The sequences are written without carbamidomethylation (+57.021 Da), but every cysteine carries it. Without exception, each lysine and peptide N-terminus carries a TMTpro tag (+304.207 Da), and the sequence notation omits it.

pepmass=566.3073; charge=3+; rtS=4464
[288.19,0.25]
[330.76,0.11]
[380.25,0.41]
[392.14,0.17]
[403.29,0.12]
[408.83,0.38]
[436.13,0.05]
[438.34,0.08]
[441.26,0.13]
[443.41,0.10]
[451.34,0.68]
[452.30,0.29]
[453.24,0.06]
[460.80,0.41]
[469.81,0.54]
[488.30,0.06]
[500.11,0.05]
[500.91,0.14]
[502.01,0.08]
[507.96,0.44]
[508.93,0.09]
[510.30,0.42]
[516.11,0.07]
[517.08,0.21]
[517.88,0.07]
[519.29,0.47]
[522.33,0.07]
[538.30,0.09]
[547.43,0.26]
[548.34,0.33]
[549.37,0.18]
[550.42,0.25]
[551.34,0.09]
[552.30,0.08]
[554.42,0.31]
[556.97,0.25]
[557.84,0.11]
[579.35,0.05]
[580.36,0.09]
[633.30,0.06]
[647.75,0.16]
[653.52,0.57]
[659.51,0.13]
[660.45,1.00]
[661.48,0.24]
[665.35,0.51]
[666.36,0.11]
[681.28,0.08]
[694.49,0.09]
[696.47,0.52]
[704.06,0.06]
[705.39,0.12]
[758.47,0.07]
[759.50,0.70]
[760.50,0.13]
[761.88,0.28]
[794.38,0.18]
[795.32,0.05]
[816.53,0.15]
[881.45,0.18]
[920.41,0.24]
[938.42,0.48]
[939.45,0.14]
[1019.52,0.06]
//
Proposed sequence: ELLVGSEDFDIR [secure, 99%]
PTMs: only the fixed ones
Elemental formula: C69[13C]7H122N16[15N]2O25
Calculated mass: 1695.9004 Da
Precursor error: -0.2 ppm
Cleavages seen: 10 of 11
Neutral mass: 1695.900 Da
Order not fixed by the main ion series: E1-L2
Identified fragments: y2 +IR = 288.19, y3 +D = 403.29, y4 +F = 550.42, y5 +D = 665.35, y6 +E = 794.38, y7 +S = 881.45, y7++ = 441.26, y8 +G = 938.42, y8++ = 469.81, b2 +EL = 547.43, b3 +L = 660.45, b4 +V = 759.50, b5 +G = 816.53, b7++ +SE = 517.08, b9++ +DF = 647.75, b10++ +D = 705.39, b11++ +I = 761.88, y8-H2O = 920.41, y9-H2O = 1019.52, b6-H2O++ = 443.41, b7-H2O++ = 507.96, b10-H2O++ = 696.47, y9++ or a2 = 519.29, y4 iso1 = 551.34, b3 iso1 = 661.48, y5 iso1 = 666.36, b4 iso1 = 760.50, y6 iso1 = 795.32, y8 iso1 = 939.45

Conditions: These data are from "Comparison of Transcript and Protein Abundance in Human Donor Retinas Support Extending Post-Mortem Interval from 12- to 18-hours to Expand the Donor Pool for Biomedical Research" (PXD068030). Taxon: Homo sapiens. Sample details: material: retina (macular punch inferior to fovea); mixed in multiplex: post-mortem interval 12 h and 18 h, 7 donors; fraction: high pH fraction 21% acetonitrile. Digest: trypsin. Tandem mass spectra were obtained on Orbitrap Eclipse by means of CID fragmentation. Fragments were measured at unit resolution, so match them within 0.5 m/z.